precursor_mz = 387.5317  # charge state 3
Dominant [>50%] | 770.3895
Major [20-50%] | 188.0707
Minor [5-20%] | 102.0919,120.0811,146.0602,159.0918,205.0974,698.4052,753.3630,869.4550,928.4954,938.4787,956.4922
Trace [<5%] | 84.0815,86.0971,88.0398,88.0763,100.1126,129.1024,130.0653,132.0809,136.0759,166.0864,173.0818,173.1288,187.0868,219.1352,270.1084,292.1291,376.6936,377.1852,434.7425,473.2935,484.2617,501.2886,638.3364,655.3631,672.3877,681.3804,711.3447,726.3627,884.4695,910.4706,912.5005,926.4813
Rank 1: RSRTPGDVSW
Estimated confidence: 99%
Modifications: none
Calculated mass: 1159.5734 Da
Cleavages seen: 5 of 9
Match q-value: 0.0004
Protein match: Mucin-16 (MUC16, Q8WXI7)
Protein positions: 5610-5619
Annotated peaks:
  88.0398 D immonium
  159.0918 W immonium
  187.0868 y1-H2O
  205.0974 y1
  270.1084 internal PGD
  292.1291 y2
  376.6936 b7-H2O 2+
  377.1852 b7-NH3 2+
  473.2935 a4
  484.2617 b4-NH3
  501.2886 b4
  638.3364 b6-NH3
  655.3631 b6
  753.3630 b7-NH3
  770.3895 b7
  869.4550 b8
  928.4954 a9
  938.4787 b9-H2O
  956.4922 b9

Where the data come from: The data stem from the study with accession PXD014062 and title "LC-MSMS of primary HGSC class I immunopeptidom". Sample from Homo sapiens. Experimental condition: material: ovarian tumor tissue; clinical group: high-grade serous ovarian carcinoma; extract: MHC class I immunoprecipitated peptides (W6/32). Protease: none. Instrument for these spectra: Q Exactive HF.